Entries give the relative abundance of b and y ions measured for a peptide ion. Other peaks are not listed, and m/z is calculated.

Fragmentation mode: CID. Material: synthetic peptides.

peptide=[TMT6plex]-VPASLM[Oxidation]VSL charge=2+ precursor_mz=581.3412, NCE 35
219.134|27.8 y2
318.202|27.8 y3
329.239|83.3 b1
465.238|22.2 y4
497.328|22.2 b3
665.354|11.1 y6
697.445|38.9 b5
833.444|94.4 y8
844.480|100.0 b6
943.548|72.2 b7

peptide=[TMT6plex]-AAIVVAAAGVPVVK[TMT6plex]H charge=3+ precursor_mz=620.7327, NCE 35
306.705|3.0 y3 2+
404.766|36.0 y5 2+
454.300|4.0 y6 2+
482.811|4.0 y7 2+
485.328|2.0 b3
513.335|7.0 y2
518.329|2.0 y8 2+
553.848|2.0 y9 2+
584.397|8.0 b4
589.366|1.0 y10 2+
612.403|4.0 y3
683.465|10.0 b5
711.471|3.0 y4
754.502|8.0 b6
808.524|100.0 y5
825.540|5.0 b7
853.061|10.0 b14 2+
896.577|5.0 b8
907.593|2.0 y6
953.598|16.0 b9
964.614|5.0 y7
1035.651|1.0 y8
1052.667|13.0 b10

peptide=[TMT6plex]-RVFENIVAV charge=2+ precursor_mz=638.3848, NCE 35
381.229|2.0 b4 2+
438.250|10.0 b5 2+
494.793|40.0 b6 2+
544.327|100.0 b7 2+
579.845|93.0 b8 2+
761.451|2.0 b4
875.494|2.0 b5
988.578|9.0 b6
1087.646|7.0 b7

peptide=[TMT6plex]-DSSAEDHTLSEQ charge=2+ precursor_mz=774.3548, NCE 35
345.197|11.1 b1
363.151|5.6 y3
432.229|1.4 b2
476.235|5.6 y4
486.217|27.8 b7 2+
515.228|2.8 y9 2+
519.261|12.5 b3
536.741|61.1 b8 2+
558.744|2.8 y10 2+
577.283|8.3 y5
590.298|5.6 b4
593.283|68.1 b9 2+
602.260|1.4 y11 2+
636.799|51.4 b10 2+
701.320|100.0 b11 2+
714.342|18.1 y6
719.341|29.2 b5
829.369|9.7 y7
834.368|48.6 b6
958.411|2.8 y8
971.427|36.1 b7
1029.448|2.8 y9
1072.474|16.7 b8
1185.558|16.7 b9
1203.512|6.9 y11
1272.591|2.8 b10

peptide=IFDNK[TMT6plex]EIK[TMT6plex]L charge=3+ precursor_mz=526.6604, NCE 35
261.160|6.0 b2
301.726|1.0 y3 2+
376.187|4.0 b3
424.247|18.0 b5 2+
489.360|100.0 y2
490.230|18.0 b4
544.876|22.0 y5 2+
601.897|11.0 y6 2+
602.444|29.0 y3
659.411|65.0 y7 2+
723.940|1.0 b8 2+
731.486|16.0 y4
732.945|12.0 y8 2+

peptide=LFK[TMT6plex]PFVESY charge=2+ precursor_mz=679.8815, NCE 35
269.113|6.0 y2
398.156|3.0 y3
481.307|9.0 b6 2+
497.224|2.0 y4
545.829|20.0 b7 2+
549.805|8.0 y7 2+
589.345|24.0 b8 2+
618.418|100.0 b3
623.339|2.0 y8 2+
741.345|74.0 y6
862.539|7.0 b5
961.607|24.0 b6
1090.650|10.0 b7
1098.603|4.0 y7

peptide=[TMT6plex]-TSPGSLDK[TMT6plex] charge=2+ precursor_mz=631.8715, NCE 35
331.218|22.0 b1
346.213|2.0 y4 2+
374.724|6.0 y5 2+
376.276|99.0 y1
418.250|36.0 b2
423.250|2.0 y6 2+
466.766|3.0 y7 2+
491.303|10.0 y2
515.303|2.0 b3
572.324|6.0 b4
604.387|7.0 y3
659.356|7.0 b5
691.419|7.0 y4
748.440|12.0 y5
772.440|5.0 b6
845.493|70.0 y6
887.467|100.0 b7
932.525|30.0 y7

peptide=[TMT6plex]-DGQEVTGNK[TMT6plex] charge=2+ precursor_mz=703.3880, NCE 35
345.197|38.0 b1
374.232|4.0 y5 2+
376.276|27.0 y1
402.219|11.0 b2
438.753|3.0 y6 2+
490.319|7.0 y2
502.782|13.0 y7 2+
530.277|44.0 b3
531.293|4.0 y8 2+
547.340|62.0 y3
648.388|67.0 y4
659.320|100.0 b4
747.456|52.0 y5
758.388|43.0 b5
859.436|43.0 b6
876.499|27.0 y6
916.457|7.0 b7
1004.557|4.0 y7
1030.500|24.0 b8
1061.579|53.0 y8

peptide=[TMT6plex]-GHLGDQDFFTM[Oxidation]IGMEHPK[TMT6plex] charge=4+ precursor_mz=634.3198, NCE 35
269.171|3.6 b3 2+
287.192|3.6 b1
297.682|7.1 b4 2+
305.697|7.1 y3 2+
355.195|35.7 b5 2+
370.219|1.8 y4 2+
376.276|10.7 y1
396.542|8.9 y8 3+
419.224|30.3 b6 2+
424.251|33.9 b2
430.225|5.4 y9 3+
435.739|5.4 y5 2+
464.250|25.0 y6 2+
473.328|76.8 y2
476.738|100.0 b7 2+
479.247|5.4 y10 3+
520.792|14.3 y7 2+
528.270|5.4 y11 3+
537.335|17.9 b3
550.272|62.5 b8 2+
594.356|26.8 b4
609.299|12.5 y13 3+
610.387|17.9 y3
623.806|25.0 b9 2+
644.833|33.9 y9 2+
666.648|8.9 y15 3+
674.330|7.1 b10 2+
687.984|17.9 b16 3+
704.343|17.9 y16 3+
709.383|23.2 b5
718.367|85.7 y10 2+
720.334|1.8 b17 3+
739.430|12.5 y4
747.848|10.7 b11 2+
750.029|1.8 y17 3+
791.902|67.9 y11 2+
804.390|7.1 b12 2+
832.901|8.9 b13 2+
837.442|3.6 b6
849.415|37.5 y12 2+
870.471|1.8 y5
898.421|1.8 b14 2+
913.444|14.3 y13 2+
927.492|3.6 y6
952.469|7.1 b7
962.942|14.3 b15 2+
970.958|5.4 y14 2+
999.469|5.4 y15 2+
1099.537|3.6 b8
1246.605|1.8 b9

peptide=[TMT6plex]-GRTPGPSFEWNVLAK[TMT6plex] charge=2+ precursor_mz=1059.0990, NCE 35
376.276|52.0 y1
441.753|2.0 b7 2+
443.293|18.0 b2
447.313|49.0 y2
515.288|2.0 b8 2+
544.340|9.0 b3
560.397|46.0 y3
579.809|7.0 b9 2+
618.353|1.0 y8 2+
641.393|3.0 b4
659.465|23.0 y4
661.869|1.0 y9 2+
672.849|6.0 b10 2+
698.415|11.0 b5
710.395|1.0 y10 2+
729.870|46.0 b11 2+
738.906|2.0 y11 2+
773.508|27.0 y5
779.404|31.0 b12 2+
787.432|9.0 y12 2+
795.467|3.0 b6
835.946|45.0 b13 2+
837.956|5.0 y13 2+
871.465|32.0 b14 2+
882.500|7.0 b7
916.007|10.0 y14 2+
959.588|100.0 y6
1029.568|25.0 b8
1088.630|14.0 y7
1158.610|79.0 b9
1235.699|12.0 y8
1322.731|3.0 y9
1344.690|14.0 b10
1419.783|17.0 y10
1458.733|19.0 b11
1476.805|10.0 y11
1557.801|25.0 b12
1573.858|62.0 y12
1670.885|34.0 b13
1674.905|16.0 y13
1741.922|43.0 b14
1831.006|1.0 y14

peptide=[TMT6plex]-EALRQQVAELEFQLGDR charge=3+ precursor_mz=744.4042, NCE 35
230.629|4.0 y4 2+
347.167|4.0 y3
350.221|9.0 b4 2+
359.213|9.0 b1
414.250|7.0 b5 2+
430.250|9.0 b2
460.251|7.0 y4
478.280|12.0 b6 2+
489.256|1.0 y8 2+
527.814|10.0 b7 2+
543.334|14.0 b3
563.333|15.0 b8 2+
588.310|5.0 y5
589.296|3.0 y10 2+
627.854|68.0 b9 2+
684.396|36.0 b10 2+
699.435|4.0 b4
702.859|3.0 y12 2+
748.917|35.0 b11 2+
822.451|14.0 b12 2+
827.494|3.0 b5
844.939|5.0 y14 2+
864.421|17.0 y7
886.481|24.0 b13 2+
901.481|5.0 y15 2+
937.000|26.0 y16 2+
943.023|17.0 b14 2+
955.552|3.0 b6
971.533|7.0 b15 2+
977.505|22.0 y8
1029.047|100.0 b16 2+
1054.621|4.0 b7
1106.548|10.0 y9
1125.658|2.0 b8
1177.585|17.0 y10
1254.700|4.0 b9
1276.653|4.0 y11
1367.784|2.0 b10
1404.712|2.0 y12
1496.827|3.0 b11
1532.770|3.0 y13
1643.895|2.0 b12

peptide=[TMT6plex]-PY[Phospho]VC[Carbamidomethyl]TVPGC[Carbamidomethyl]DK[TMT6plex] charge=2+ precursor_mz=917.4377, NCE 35
376.276|28.0 y1
491.303|3.0 y2
570.253|3.0 b2
583.281|1.0 y8 2+
651.333|2.0 y3
669.321|9.0 b3
708.355|4.0 y4
805.408|100.0 y5
829.352|8.0 b4
904.476|5.0 y6
930.399|2.0 b5
1005.524|4.0 y7
1029.468|16.0 b6
1165.554|7.0 y8
1183.542|2.0 b8
1264.623|2.0 y9
1343.573|2.0 b9
1458.600|15.0 b10
1507.652|2.0 y10

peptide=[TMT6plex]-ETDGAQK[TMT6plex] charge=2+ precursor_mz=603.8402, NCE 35
359.213|13.0 b1
374.214|2.0 y5 2+
376.276|18.0 y1
460.260|6.0 b2
504.334|13.0 y2
575.371|100.0 y3
632.393|97.0 y4
703.346|6.0 b5
747.420|10.0 y5
831.405|6.0 b6
848.468|19.0 y6

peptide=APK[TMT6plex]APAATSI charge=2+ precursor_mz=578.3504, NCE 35
169.097|2.0 b2
219.134|6.1 y2
320.182|7.1 y3
347.726|9.2 b5 2+
383.245|24.5 b6 2+
391.219|4.1 y4
418.763|43.9 b7 2+
462.256|4.1 y5
469.287|73.5 b8 2+
494.305|2.0 y8 2+
512.803|100.0 b9 2+
526.355|59.2 b3
542.832|17.3 y9 2+
559.309|60.2 y6
597.392|73.5 b4
630.346|24.5 y7
694.445|5.1 b5
765.482|21.4 b6
836.519|36.7 b7
937.567|6.1 b8
987.604|3.1 y8